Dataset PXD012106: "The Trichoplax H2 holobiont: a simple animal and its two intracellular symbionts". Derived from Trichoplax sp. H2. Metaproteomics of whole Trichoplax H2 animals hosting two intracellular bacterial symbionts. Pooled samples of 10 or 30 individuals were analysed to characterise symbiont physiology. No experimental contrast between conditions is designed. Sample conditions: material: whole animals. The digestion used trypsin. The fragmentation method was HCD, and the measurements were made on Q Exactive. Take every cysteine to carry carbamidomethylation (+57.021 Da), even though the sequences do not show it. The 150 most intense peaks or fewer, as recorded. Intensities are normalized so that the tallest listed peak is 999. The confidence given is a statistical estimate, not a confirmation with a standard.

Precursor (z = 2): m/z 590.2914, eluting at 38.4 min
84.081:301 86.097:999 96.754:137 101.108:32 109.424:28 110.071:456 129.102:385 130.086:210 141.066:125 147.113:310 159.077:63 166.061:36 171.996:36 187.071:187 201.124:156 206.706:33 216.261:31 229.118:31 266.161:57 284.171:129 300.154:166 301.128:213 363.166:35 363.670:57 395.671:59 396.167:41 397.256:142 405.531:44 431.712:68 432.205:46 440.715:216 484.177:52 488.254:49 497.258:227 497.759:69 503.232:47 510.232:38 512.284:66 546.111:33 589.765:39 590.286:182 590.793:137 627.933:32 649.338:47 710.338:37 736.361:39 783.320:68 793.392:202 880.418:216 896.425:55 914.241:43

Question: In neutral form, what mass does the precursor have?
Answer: By the relation M = (m/z − 1.00728) × 2, M is 1178.568 Da.

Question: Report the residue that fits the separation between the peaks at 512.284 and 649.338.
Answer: A gap of 137.054 fits histidine (H), residue mass 137.059.

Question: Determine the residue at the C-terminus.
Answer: That is lysine (K).

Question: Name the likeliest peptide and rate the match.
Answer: ADLSGSHDIHK
Estimated probability: 99%

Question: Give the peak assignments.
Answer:
84.08  immonium K-NH3
86.10  immonium L/I
101.11  immonium K
110.07  immonium H
129.10  y1-H2O
130.09  y1-NH3
147.11  y1
159.08  a2
187.07  b2
201.12  int LS
229.12  int DL
266.16  y2-H2O
284.17  y2
300.15  b3
397.26  y3
431.71  y8-H2O(2+)
432.21  y8-NH3(2+)
440.72  y8(2+)
488.25  y9-H2O(2+)
497.26  y9(2+)
497.76  y9(2+) isotope
503.23  int HDIH
512.28  y4
590.29  p(2+)
590.79  p(2+) isotope
649.34  y5
783.32  b8
793.39  y7
880.42  y8